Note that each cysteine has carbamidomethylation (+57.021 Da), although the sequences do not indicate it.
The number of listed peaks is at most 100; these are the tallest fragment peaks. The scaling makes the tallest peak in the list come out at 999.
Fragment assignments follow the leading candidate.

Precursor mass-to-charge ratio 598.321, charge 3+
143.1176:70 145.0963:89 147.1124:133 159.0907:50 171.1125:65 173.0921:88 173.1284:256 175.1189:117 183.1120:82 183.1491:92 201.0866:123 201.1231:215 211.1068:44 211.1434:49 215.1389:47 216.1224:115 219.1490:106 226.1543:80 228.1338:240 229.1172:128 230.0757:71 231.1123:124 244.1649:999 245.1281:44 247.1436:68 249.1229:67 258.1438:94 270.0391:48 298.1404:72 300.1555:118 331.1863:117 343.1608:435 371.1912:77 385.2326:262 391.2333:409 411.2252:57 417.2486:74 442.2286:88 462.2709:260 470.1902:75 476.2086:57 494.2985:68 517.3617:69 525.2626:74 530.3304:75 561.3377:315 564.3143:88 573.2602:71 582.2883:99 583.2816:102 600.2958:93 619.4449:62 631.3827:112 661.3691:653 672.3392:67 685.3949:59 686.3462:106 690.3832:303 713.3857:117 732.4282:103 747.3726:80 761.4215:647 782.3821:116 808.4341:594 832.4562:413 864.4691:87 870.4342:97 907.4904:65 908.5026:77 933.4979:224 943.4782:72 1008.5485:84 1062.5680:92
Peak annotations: 244.1649 y2; 761.4215 y7; 343.1608 b3; 832.4562 y8; 391.2333 y3; 561.3377 y5; 690.3832 y6; 462.2709 y4; 173.1284 int(LS-CO); 228.1338 b2; 933.4979 y9; 201.1231 int(LS); 147.1124 y1; 229.1172 int(DL); 231.1123 int(FT-H2O); 201.0866 int(AE); 300.1555 int(AEV); 713.3857 b7; 582.2883 b6-H2O; 258.1438 int(LSG); 600.2958 b6; 1062.5680 y10-H2O; 145.0963 int(TA-CO); 173.0921 int(TA); 183.1120 int(LS-H2O); 226.1543 y2-H2O; 371.1912 int(AAEV); 525.2626 b5-H2O; 943.4782 b9-H2O; 230.0757 int(ND); 143.1176 int(GL-CO); 249.1229 int(FT); 171.1125 int(GL); 211.1068 b2-NH3; 245.1281 int(FP)
Possible peptides:
1. INDLSGLFTAAEVAFPK 0.99
Elemental formula: C83H129N19O25; Monoisotopic mass: 1791.9407 Da; Matched intensity: 61%; Bonds covered: 13 of 16; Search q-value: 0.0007; Protein: Uncharacterized RNA methyltransferase Bd2056 (Bd2056, Q6MLF5); Protein positions: 42-58; Protein's organism: Bdellovibrio bacteriovorus; Measured neutral mass: 1791.941 Da

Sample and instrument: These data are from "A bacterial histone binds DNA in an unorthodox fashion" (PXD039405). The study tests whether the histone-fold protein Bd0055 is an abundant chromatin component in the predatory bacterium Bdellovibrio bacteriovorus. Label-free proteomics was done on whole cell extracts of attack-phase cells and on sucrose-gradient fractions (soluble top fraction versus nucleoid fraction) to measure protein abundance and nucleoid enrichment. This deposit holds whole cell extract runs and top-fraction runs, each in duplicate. Sample details: organism: Bdellovibrio bacteriovorus; material: cells; extract: whole cell extract; method: Q Exactive, HCD, 120 min gradient. The proteins had been digested by trypsin. Fragment ions were generated by HCD.